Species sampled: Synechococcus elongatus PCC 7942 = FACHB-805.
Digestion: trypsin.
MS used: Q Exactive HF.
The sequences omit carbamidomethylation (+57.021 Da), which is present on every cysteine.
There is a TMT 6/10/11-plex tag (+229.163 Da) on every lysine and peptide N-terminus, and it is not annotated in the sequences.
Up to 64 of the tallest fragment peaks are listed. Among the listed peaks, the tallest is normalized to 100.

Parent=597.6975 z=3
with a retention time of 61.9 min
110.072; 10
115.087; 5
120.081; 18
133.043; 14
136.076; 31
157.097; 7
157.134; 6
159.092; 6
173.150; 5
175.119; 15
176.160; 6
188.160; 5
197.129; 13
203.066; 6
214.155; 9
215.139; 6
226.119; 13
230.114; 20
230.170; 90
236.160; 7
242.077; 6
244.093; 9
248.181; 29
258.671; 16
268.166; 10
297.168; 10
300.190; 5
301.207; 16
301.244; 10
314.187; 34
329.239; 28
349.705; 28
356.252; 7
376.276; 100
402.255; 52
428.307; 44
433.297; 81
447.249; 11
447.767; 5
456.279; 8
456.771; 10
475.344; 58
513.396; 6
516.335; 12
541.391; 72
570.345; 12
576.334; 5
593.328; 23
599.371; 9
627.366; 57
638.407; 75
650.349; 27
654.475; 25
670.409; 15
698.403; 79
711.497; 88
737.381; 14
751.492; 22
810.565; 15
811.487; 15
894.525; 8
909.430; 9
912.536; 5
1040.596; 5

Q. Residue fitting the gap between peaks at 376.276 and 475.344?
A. The peaks are 99.068 apart, matching valine (V) with residue mass 99.068.

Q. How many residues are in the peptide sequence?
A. 12 residues in total.

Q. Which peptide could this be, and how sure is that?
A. ATPQALTQIYVK
Confidence in the match: secure, 99%
Also possible: none

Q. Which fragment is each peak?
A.
136.076: Y immonium
230.170: cleaved tag
301.207: b1
376.276: y1
402.255: b2
456.279: int. LTQI
475.344: y2
599.371: a4
627.366: b4
638.407: y3
670.409: a5
698.403: b5
751.492: y4
811.487: b6
894.525: b7-H2O
912.536: b7
1040.596: b8
Further peaks fit a co-eluting peptide: VVLIGVAGDSGCGK, 3+, precursor 597.35. Ions: b2 428.307, y2 433.297, b3 541.391, y3 593.328, y4 650.349, b4 654.475, b5 711.497, y5 737.381, b6 810.565, y7 909.430